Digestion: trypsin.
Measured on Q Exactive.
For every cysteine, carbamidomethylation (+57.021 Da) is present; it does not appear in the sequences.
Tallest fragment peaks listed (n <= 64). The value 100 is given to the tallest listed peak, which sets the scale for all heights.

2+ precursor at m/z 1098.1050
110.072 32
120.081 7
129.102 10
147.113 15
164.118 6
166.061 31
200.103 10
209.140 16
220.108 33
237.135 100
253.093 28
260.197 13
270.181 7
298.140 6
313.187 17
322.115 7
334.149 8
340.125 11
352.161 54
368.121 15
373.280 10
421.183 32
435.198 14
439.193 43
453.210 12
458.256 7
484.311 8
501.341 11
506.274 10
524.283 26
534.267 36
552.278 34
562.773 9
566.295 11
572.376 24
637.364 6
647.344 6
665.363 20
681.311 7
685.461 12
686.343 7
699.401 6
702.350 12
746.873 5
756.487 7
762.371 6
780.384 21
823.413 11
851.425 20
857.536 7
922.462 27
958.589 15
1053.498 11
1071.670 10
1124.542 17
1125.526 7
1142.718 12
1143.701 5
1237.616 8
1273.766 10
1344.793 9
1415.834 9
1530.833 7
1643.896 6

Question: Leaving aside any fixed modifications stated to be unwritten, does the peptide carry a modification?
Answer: No, none.

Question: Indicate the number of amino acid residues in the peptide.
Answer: It has 21 residues.

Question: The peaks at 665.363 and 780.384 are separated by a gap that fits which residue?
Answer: gap=115.021; residue=aspartate (D); residue mass=115.027

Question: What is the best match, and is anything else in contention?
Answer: VHDSILDAAMAITTAIAQLIK, 0.99

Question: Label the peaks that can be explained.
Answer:
b2: 237.135
b3: 352.161
b4: 439.193
b5-H2O: 534.267
b5: 552.278
b4-H2O: 421.183
imm. H: 110.072
internal HD: 253.093
b9: 922.462
a5: 524.283
y5: 572.376
b7: 780.384
b6: 665.363
b8: 851.425
b11: 1124.542
internal IAQ: 313.187
a2: 209.140
y1: 147.113
y9: 958.589
y2: 260.197
y11: 1142.718
internal HDSI: 453.210
y6: 685.461
y4: 501.341
b10: 1053.498
internal HDS: 340.125
y12: 1273.766
y10: 1071.670
y3: 373.280
internal AQ: 200.103
y1-H2O: 129.102
y14: 1415.834
b11++: 562.773
y13: 1344.793
b12: 1237.616
y4-NH3: 484.311
b3-H2O: 334.149
y8: 857.536
y15: 1530.833
y7: 756.487
internal HDS-H2O: 322.115
b7-H2O: 762.371
y14-H2O++: 699.401
b6-H2O: 647.344
a6: 637.364
b15-H2O++: 746.873

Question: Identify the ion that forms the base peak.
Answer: m/z 237.135 is assigned as b2, that is, the first 2 residues (VH), charge 1+.

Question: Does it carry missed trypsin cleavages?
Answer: The peptide contains none.